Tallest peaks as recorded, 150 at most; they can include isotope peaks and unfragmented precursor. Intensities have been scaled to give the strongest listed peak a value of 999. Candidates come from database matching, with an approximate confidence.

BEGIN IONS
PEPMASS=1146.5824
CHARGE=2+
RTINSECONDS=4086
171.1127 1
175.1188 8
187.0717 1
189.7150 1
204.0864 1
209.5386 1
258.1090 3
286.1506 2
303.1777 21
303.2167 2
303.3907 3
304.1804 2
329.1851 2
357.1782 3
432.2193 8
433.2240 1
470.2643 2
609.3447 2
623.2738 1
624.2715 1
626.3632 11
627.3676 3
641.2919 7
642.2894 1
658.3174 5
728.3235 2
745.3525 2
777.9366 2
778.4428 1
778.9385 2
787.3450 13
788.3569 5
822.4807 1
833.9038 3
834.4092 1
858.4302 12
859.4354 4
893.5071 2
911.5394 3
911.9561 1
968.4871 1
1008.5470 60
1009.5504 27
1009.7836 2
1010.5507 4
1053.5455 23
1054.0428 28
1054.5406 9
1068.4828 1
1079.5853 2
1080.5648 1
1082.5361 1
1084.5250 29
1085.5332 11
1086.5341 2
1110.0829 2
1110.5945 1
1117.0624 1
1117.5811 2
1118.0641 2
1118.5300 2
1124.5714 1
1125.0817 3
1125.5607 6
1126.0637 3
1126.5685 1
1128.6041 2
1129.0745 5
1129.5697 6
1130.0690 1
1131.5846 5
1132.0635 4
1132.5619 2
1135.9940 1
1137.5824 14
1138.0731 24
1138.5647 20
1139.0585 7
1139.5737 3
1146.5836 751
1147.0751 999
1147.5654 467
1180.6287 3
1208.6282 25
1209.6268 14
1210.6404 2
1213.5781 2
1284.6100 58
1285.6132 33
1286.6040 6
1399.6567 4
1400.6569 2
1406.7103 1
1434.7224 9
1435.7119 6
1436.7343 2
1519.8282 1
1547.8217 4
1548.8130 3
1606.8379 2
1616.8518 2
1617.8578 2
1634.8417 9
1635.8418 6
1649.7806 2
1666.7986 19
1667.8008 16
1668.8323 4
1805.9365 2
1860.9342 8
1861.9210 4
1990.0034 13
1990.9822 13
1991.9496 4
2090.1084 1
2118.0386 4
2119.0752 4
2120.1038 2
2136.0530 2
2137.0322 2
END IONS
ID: GEAVLRPGLDAEPELSPEEQR (99%)
Modified residues: none
Theoretical neutral mass: 2291.1394 Da
Precursor mass error: +4.8 ppm
Matched intensity: 46%
Bond coverage: 16 of 20
Protein match: Protein cholesin (CHLSN, Q9BRJ6)
Protein positions: 44-64
Protein's organism: Homo sapiens
Stretches of unproven order: P7-L9, P13-E14, P17-E18
Peak assignments: 171.1127 [AV internal]; 175.1188 [y1]; 187.0717 [b2]; 258.1090 [b3]; 286.1506 [y2-17]; 303.1777 [y2]; 304.1804 [y2+i]; 329.1851 [a4]; 357.1782 [b4]; 432.2193 [y3]; 433.2240 [y3+i]; 470.2643 [b5]; 609.3447 [b6-17]; 626.3632 [b6]; 627.3676 [b6+i]; 641.2919 [y5-17]; 642.2894 [y5-17+i]; 658.3174 [y5]; 728.3235 [y6-17]; 745.3525 [y6]; 833.9038 [y15(2+)]; 834.4092 [y15(2+)+i]; 858.4302 [y7]; 859.4354 [y7+i]; 911.9561 [y16(2+)]; 968.4871 [y17(2+)]; 1008.5470 [b10]; 1009.5504 [b10+i]; 1010.5507 [b10+2i]; 1053.5455 [y19(2+)]; 1054.0428 [y19(2+)+i]; 1054.5406 [y19(2+)+2i]; 1079.5853 [b11]; 1084.5250 [y9]; 1085.5332 [y9+i]; 1086.5341 [y9+2i]; 1118.0641 [y20(2+)]; 1137.5824 [precursor-18(2+)]; 1138.0731 [precursor-17(2+)]; 1138.5647 [precursor-17(2+)+i]; 1139.0585 [precursor-17(2+)+2i]; 1146.5836 [precursor(2+)]; 1180.6287 [a12]; 1208.6282 [b12]; 1209.6268 [b12+i]; 1210.6404 [b12+2i]; 1213.5781 [y10]; 1284.6100 [y11]; 1285.6132 [y11+i]; 1399.6567 [y12]; 1400.6569 [y12+i]; 1434.7224 [b14]; 1547.8217 [b15]; 1548.8130 [b15+i]; 1606.8379 [a16]; 1616.8518 [b16-18]; 1617.8578 [b16-18+i]; 1634.8417 [b16]; 1635.8418 [b16+i]; 1649.7806 [y15-17]; 1666.7986 [y15]; 1667.8008 [y15+i]; 1860.9342 [b18]; 1990.0034 [b19]; 2118.0386 [b20]

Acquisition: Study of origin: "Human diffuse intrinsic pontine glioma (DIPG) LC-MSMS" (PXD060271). The sample was prepared from Homo sapiens. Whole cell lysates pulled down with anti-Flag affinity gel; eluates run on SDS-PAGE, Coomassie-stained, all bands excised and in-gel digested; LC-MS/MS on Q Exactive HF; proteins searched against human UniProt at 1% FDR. Proteins were digested with trypsin. Fragment spectra were generated by HCD and measured on Q Exactive HF.